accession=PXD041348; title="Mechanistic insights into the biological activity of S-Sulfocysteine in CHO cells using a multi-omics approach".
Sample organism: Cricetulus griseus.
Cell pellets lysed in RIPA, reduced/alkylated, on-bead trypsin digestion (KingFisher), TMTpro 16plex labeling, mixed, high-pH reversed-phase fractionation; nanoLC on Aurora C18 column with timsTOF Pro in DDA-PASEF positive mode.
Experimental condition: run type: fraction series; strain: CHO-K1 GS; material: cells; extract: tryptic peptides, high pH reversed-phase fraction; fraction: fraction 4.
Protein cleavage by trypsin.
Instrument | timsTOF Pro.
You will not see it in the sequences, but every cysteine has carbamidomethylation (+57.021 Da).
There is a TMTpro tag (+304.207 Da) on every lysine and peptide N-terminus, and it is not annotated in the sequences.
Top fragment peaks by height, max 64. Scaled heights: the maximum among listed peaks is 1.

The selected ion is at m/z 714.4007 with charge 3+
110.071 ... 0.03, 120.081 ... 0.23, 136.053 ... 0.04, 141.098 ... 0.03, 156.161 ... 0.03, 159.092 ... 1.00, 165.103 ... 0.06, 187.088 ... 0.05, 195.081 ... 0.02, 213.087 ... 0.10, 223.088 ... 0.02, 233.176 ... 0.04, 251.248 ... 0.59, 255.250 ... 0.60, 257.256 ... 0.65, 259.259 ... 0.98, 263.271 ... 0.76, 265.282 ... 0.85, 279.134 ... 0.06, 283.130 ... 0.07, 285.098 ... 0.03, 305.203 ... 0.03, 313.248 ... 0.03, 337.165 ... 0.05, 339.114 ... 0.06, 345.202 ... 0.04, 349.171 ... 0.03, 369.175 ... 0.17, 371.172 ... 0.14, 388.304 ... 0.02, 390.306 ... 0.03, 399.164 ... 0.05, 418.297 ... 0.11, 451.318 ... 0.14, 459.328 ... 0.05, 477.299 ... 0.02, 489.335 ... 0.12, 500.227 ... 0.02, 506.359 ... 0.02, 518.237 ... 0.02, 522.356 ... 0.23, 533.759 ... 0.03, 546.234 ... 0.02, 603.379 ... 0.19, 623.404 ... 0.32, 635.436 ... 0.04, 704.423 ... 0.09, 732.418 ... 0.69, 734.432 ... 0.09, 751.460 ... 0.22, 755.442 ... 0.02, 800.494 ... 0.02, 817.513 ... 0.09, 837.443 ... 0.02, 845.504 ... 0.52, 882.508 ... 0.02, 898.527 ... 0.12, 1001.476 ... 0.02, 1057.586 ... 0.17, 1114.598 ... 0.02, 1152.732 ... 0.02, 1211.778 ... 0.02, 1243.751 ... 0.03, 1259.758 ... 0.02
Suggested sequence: LANELPDWFQTAK (confidence 99%)
Modifications: only the fixed ones; Mass error: -0.5 ppm; Share of listed intensity explained: 43%; Bond coverage: 11 of 12; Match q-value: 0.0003; Residues whose order the peaks leave open: P6-D7
Fragment ions:
m/z 159.092: immonium W
m/z 732.418: b4
m/z 845.504: b5
m/z 623.404: y3
m/z 522.356: y2
m/z 120.081: immonium F
m/z 751.460: y4
m/z 603.379: b3
m/z 1057.586: b7
m/z 451.318: y1
m/z 898.527: y5
m/z 489.335: b2
m/z 418.297: b1
m/z 213.087: int. PD
m/z 734.432: y4-NH3
m/z 704.423: a4
m/z 817.513: a5
m/z 399.164: int. PDW
m/z 390.306: a1
m/z 546.234: int. PDWF